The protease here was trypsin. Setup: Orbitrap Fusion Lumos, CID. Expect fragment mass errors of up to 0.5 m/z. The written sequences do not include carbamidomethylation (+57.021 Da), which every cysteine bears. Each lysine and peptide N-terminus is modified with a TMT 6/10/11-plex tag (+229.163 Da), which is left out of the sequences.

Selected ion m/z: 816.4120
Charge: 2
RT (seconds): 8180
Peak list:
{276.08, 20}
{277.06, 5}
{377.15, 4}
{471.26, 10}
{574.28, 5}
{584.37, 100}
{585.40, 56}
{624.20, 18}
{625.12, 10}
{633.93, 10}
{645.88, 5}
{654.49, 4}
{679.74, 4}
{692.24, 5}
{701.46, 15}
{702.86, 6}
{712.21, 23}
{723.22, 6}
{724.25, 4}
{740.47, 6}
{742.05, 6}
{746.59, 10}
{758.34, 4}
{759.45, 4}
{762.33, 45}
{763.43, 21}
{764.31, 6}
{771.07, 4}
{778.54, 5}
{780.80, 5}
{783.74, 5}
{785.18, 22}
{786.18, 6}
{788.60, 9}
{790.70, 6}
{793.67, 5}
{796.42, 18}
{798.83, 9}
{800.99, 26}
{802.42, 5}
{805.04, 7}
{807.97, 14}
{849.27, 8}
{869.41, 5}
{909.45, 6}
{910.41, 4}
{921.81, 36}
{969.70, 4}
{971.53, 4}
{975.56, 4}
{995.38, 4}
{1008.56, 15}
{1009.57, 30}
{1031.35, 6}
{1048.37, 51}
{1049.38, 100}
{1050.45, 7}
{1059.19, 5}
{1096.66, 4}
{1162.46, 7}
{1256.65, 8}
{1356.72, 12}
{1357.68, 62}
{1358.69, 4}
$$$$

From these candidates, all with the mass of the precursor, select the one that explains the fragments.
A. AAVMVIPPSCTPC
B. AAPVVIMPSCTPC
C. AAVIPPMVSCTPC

AAVIPPMVSCTPC, choice C.

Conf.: firm, 99%
Interpreted peaks: 276.08 is y2, 377.15 is y3, 471.26 is b3, 584.37 is b4, 624.20 is y5, 625.12 is y5 isotope, 723.22 is y6, 778.54 is b6, 909.45 is b7, 910.41 is b7 isotope, 1008.56 is b8, 1048.37 is y9, 1356.72 is b11